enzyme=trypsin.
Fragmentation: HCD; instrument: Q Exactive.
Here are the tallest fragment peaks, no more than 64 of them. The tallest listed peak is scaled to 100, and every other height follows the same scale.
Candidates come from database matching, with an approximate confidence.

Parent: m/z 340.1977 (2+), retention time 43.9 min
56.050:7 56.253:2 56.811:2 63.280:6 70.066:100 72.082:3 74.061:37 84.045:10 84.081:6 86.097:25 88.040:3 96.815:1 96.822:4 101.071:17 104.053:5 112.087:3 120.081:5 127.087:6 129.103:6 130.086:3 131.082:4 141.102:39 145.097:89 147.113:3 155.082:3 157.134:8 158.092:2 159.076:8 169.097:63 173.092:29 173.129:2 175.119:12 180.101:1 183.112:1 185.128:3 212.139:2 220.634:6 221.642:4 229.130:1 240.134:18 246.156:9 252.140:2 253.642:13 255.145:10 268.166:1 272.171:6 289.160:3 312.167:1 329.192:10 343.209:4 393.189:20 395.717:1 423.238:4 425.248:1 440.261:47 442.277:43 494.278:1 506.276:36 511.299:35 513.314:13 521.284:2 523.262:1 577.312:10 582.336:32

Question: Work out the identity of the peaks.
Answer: 70.07 = immonium P | 169.10 = b2+ | 440.26 = y4+ | 141.10 = a2+ | 511.30 = y5+ | 582.34 = y6+ | 240.13 = b3+ | 175.12 = y1+ | 255.15 = y2-NH3+ | 220.63 = y4++ | 272.17 = y2+ | 423.24 = y4-NH3+ | 343.21 = y3+ | 112.09 = immonium R-NH3 | 212.14 = a3+ | 158.09 = y1-NH3+

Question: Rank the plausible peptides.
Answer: PAAPAPR (prob. 99%)

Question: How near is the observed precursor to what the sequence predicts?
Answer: The error is -0.7 ppm, given a calculated m/z of 340.1979.

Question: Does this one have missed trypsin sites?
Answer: Missed sites: 0.

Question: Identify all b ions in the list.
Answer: b2 and b3.